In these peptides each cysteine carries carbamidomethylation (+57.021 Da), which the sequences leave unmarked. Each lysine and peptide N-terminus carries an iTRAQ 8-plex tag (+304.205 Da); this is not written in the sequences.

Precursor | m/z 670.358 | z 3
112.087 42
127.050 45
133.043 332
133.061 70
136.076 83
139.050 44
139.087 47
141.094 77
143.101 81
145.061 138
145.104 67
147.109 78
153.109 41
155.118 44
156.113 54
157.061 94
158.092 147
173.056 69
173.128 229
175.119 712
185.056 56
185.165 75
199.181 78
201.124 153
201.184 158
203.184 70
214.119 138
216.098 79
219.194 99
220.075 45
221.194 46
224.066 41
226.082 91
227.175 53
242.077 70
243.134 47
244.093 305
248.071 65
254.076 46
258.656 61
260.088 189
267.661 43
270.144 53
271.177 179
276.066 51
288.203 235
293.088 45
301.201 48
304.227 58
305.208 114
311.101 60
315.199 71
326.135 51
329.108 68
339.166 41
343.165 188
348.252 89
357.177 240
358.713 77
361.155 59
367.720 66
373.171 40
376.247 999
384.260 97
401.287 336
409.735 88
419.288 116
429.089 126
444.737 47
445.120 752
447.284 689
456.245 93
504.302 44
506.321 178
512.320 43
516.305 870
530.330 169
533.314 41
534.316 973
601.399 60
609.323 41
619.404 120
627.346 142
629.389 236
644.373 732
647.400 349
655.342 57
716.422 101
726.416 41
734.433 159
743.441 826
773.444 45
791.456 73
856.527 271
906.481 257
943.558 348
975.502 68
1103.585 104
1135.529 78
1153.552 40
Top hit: AASLSGDCSLVNELLR
How sure: high, 99%
Modified residues: only the fixed ones
Calculated mass: 2008.0566 Da
Intensity explained: 79%
Order not fixed by the main ion series: none
Assigned peaks:
376.247  b1
534.316  b3
516.305  b3-H2O
743.441  y6
644.373  y5
175.119  y1
447.284  b2
647.400  b4
943.558  y8
401.287  y3
133.043  immonium C(cam)
244.093  int(NE)
856.527  y7
906.481  b7
357.177  int(NEL)
629.389  b4-H2O
288.203  y2
173.128  int(SL-CO)
260.088  int(SGD)
343.165  int(VNE)
271.177  y2-NH3
506.321  a3
530.330  y4
734.433  b5
201.124  int(SL)
158.092  y1-NH3
627.346  y5-NH3
145.061  int(SG)
214.119  int(VN)
619.404  a4
419.288  a2
305.208  cleaved tag
1103.585  y9
716.422  b5-H2O
384.260  y3-NH3
456.245  int(LVNE)
226.082  int(NE-H2O)
348.252  a1
216.098  int(NE-CO)
1135.529  b9-H2O
199.181  int(LL-CO)
791.456  b6
242.077  int(SGD-H2O)
173.056  int(GD)
248.071  int(CS)
361.155  int(CSL)
227.175  int(LL)
276.066  int(DC)
243.134  int(EL)
127.050  int(SG-H2O)
220.075  int(CS-CO)
773.444  b6-H2O
512.320  y4-H2O
112.087  immonium R-NH3
339.166  int(NEL-H2O)
726.416  y6-NH3
373.171  int(LSGD)
1153.552  b9

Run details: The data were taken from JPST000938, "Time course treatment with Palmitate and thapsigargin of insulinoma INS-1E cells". organism=Rattus rattus. Conditions of this sample: material: INS-1E insulinoma cells; strain: INS-1E. Proteins were cut into peptides with trypsin. The instrument was LTQ Orbitrap Velos, and the fragmentation method was HCD.